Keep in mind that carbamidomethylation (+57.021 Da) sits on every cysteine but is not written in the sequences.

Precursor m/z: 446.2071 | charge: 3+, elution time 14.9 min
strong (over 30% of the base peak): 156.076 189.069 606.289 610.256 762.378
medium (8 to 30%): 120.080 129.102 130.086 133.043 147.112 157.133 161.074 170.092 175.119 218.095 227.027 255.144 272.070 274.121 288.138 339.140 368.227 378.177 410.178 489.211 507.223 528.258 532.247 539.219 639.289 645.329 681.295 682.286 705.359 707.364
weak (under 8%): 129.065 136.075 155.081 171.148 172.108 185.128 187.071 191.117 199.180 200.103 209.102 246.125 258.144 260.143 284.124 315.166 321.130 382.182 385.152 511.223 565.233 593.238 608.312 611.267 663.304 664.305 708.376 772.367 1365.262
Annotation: immonium C(cam) (133.043), y1 (156.076), y2 (255.144), b3-H2O (321.130), b3 (339.140), y3 (368.227), a4 (382.182), b4 (410.178), a5 (511.223), y4 (528.258), b5 (539.219), b6 (610.256), y5-NH3 (639.289), b7 (681.295)
Peptide: SNHAEAAQCLVH - very strong
Mass error: +0.4 ppm | Explained intensity: 33% | Cleavages seen: 9 of 11 | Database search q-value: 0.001 | Protein match: Dedicator of cytokinesis protein 7 (DOCK7, Q96N67) | Organism: Homo sapiens | Residues whose order the peaks leave open: S1-H3

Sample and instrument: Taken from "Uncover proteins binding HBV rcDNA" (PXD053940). The sample analysed here came from Homo sapiens. Conditions of this sample: strain: HepG2-NTCP-K7; material: cell extract; time: 5 min; extract: streptavidin bead pull-down, urea elution. Proteolysis: trypsin. Note that the data were acquired on Orbitrap Exploris 480 with HCD fragmentation.